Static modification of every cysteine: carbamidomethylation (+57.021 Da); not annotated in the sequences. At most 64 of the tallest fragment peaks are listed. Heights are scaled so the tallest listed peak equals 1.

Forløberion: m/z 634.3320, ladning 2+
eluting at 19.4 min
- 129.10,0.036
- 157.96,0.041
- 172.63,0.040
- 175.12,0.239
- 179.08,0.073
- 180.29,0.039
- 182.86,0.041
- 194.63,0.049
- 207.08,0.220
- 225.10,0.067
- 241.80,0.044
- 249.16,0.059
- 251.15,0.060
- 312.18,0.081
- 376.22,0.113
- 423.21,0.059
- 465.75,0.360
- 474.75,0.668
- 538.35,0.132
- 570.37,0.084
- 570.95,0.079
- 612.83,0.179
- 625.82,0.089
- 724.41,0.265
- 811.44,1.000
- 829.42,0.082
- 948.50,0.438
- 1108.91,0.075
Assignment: (+43.01)-YIHSADIIHR, 99%
Calculated monoisotopic mass: 1266.6469 Da | Matched intensity: 78% | Source protein: Mitogen-activated protein kinase 14 (MAPK14, Q16539) | Protein positions: 140-149 | Organism: Homo sapiens | Measured neutral mass: 1266.649 Da | Order taken from the database: A5-D6
Peak labels: [(175.12, "y(1)"), (179.08, "a(1)"), (207.08, "b(1)"), (225.10, "int HS"), (251.15, "int IH"), (312.18, "y(2)"), (465.75, "y(8)-H2O²⁺"), (474.75, "y(8)²⁺"), (538.35, "y(4)"), (625.82, "prec-NH3²⁺"), (724.41, "y(6)"), (811.44, "y(7)"), (948.50, "y(8)")]

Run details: In terms of species, the sample is from Homo sapiens. Sample details: run type: fraction series; strain: HEK293; material: cells; fraction: 17. The proteins underwent trypsin digestion. The technique used to fragment the peptides was HCD.